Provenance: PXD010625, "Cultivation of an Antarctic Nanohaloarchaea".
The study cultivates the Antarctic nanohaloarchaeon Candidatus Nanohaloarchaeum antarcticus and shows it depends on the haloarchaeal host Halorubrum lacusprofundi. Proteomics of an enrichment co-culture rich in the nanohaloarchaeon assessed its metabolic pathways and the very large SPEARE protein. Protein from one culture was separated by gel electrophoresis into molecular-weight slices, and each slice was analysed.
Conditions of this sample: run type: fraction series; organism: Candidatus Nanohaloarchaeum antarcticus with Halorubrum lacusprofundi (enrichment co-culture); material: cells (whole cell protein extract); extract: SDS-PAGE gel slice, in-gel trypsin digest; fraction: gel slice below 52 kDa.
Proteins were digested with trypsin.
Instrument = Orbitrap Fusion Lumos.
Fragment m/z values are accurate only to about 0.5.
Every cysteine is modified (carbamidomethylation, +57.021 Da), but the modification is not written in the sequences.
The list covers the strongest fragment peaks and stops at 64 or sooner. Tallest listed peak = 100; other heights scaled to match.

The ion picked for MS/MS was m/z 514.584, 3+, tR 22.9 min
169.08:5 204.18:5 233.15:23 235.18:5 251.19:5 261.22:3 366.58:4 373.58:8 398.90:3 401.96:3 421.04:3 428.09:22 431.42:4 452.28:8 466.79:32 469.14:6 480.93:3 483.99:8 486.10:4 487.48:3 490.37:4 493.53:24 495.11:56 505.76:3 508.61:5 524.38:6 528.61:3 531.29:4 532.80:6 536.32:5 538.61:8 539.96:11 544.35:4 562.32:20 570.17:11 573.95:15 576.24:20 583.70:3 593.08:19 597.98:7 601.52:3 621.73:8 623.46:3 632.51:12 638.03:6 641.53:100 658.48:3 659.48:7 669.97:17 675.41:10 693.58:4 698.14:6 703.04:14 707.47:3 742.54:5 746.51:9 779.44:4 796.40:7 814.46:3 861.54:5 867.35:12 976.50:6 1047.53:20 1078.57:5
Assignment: M(+15.99)LPHADDAISRDGK, 99%
Formula: C63H104N20O23S | Calculated mass: 1540.7304 Da | Bonds covered: 9 of 13 | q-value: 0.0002 | Precursor neutral mass: 1540.730 Da
Assignments:
ion	m/z
y2	204.18
y5	562.32
y6	675.41
y7	746.51
y7^2+	373.58
y8	861.54
y8^2+	431.42
y9	976.50
y10	1047.53
y10^2+	524.38
y11^2+	593.08
y12^2+	641.53
y12^3+	428.09
b2	261.22
b4	495.11
b7	796.40
b7^2+	398.90
b8	867.35
b12^2+	669.97
y5-18	544.35
y12-18^2+	632.51
a2	233.15